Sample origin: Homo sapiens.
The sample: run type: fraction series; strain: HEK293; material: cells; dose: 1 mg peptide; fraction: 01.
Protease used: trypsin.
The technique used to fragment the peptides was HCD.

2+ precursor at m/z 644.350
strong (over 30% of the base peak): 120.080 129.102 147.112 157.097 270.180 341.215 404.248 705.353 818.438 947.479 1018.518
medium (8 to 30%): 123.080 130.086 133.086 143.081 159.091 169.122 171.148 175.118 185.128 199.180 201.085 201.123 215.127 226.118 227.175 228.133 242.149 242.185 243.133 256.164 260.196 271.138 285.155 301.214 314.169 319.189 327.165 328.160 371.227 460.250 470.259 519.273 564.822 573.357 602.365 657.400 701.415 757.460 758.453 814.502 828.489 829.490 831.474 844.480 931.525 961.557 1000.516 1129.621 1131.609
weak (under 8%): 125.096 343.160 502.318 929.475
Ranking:
1) [+43.0058]-LIAELWDSGIK, almost certain, 99%
Molecular formula: C59H94N14O18
Monoisotopic mass: 1286.6871 Da
Source protein: Histidine--tRNA ligase, mitochondrial (HARS2, P49590)
Stretches of unproven order: S8-G9
Peak identities: 1018.518 -> y9, 157.097 -> b1, 270.180 -> b2, 129.102 -> a1, 705.353 -> y6, 818.438 -> y7, 947.479 -> y8, 404.248 -> y4, 341.215 -> b3, 147.112 -> y1, 314.169 -> IAE internal, 519.273 -> y5, 470.259 -> b4, 1131.609 -> y10, 260.196 -> y2, 201.085 -> AE internal, 159.091 -> imm W, 185.128 -> IA internal, 243.133 -> EL internal, 130.086 -> y1-NH3, 242.185 -> a2, 929.475 -> y8-H2O